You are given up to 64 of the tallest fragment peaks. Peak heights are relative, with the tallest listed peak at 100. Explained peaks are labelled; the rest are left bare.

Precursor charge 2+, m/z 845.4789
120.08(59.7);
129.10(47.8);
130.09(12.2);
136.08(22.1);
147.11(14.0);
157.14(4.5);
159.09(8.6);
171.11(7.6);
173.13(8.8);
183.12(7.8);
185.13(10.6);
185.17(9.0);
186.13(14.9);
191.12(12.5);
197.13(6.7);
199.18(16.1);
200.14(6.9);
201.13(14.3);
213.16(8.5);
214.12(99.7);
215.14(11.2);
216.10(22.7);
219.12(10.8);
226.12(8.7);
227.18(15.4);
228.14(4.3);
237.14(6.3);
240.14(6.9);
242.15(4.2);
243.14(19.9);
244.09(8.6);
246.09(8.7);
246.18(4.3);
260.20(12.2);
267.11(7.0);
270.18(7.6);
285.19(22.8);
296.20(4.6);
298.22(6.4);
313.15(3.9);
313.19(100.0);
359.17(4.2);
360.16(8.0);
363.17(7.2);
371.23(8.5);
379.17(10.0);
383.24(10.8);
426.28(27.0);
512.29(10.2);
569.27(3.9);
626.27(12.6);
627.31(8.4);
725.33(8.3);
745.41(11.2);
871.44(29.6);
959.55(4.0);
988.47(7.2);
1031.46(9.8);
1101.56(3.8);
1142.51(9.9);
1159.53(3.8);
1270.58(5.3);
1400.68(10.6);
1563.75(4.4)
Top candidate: none found

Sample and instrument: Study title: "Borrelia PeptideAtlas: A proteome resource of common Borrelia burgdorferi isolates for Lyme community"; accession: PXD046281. Origin (species): Borreliella burgdorferi.